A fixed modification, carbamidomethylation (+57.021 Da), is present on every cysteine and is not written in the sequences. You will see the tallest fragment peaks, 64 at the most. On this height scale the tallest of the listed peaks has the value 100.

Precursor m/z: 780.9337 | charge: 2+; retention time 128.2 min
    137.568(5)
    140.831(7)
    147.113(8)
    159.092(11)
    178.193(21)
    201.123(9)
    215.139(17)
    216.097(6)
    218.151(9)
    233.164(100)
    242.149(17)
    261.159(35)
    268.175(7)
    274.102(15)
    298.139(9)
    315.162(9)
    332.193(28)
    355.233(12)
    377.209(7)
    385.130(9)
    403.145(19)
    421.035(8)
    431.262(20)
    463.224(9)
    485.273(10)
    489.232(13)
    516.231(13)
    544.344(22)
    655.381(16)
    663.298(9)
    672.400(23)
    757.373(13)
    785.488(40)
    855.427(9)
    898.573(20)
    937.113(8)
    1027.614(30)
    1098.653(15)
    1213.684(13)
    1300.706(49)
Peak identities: [(147.113, "y1+"), (218.151, "y2+"), (332.193, "y3+"), (431.262, "y4+"), (544.344, "y5+"), (672.400, "y6+"), (785.488, "y7+"), (898.573, "y8+"), (1027.614, "y9+"), (1098.653, "y10+"), (1213.684, "y11+"), (1300.706, "y12+"), (261.159, "b2+"), (663.298, "b6+"), (201.123, "y2-NH3+"), (655.381, "y6-NH3+"), (233.164, "a2+"), (242.149, "int(IQ)"), (274.102, "int(SDA)"), (355.233, "int(IIQ)"), (403.145, "int(SDAE)")]
Sequence: FLSDAEIIQLVNAK (prob. 99%)
Modified residues: none; Molecular formula: C71H117N17O22; Precursor mass error: -2.0 ppm; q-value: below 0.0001

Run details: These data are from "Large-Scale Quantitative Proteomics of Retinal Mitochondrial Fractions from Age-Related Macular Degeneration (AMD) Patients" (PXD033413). Derived from Homo sapiens. Conditions of this sample: material: retinal pigment epithelium, organelle-enriched fraction; clinical group: no AMD (Minnesota Grading System stage 1). Enzymatic digestion was performed using trypsin. MS instrument: Orbitrap Fusion Lumos.